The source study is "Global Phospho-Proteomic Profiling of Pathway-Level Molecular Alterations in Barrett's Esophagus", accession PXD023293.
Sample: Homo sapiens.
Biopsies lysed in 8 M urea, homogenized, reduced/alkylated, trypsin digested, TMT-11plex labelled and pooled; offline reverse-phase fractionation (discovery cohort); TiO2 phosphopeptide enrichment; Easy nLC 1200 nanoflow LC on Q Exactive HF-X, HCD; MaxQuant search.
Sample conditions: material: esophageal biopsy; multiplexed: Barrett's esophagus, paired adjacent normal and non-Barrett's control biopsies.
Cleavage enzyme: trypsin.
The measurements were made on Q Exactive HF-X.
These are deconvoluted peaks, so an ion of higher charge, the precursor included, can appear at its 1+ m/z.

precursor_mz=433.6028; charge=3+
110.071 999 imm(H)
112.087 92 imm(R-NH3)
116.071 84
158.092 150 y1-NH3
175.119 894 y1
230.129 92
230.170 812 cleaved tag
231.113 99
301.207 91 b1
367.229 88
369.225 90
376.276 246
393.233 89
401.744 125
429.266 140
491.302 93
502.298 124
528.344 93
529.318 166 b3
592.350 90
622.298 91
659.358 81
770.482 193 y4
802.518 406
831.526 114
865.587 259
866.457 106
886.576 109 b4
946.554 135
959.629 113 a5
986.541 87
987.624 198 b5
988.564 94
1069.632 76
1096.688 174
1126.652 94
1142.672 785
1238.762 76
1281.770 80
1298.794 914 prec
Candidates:
  [+229.1629]-ALDK[+229.1629]THR [0.98]
Mods: a TMT 6/10/11-plex tag on the N-terminus and a TMT 6/10/11-plex tag on K4; Molecular formula: C51[13C]8H101N15[15N]2O15; Monoisotopic mass: 1297.7872 Da; Bonds covered: 5 of 6; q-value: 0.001; From protein: Myosin-11 (MYH11, P35749); Order taken from the database: L2-D3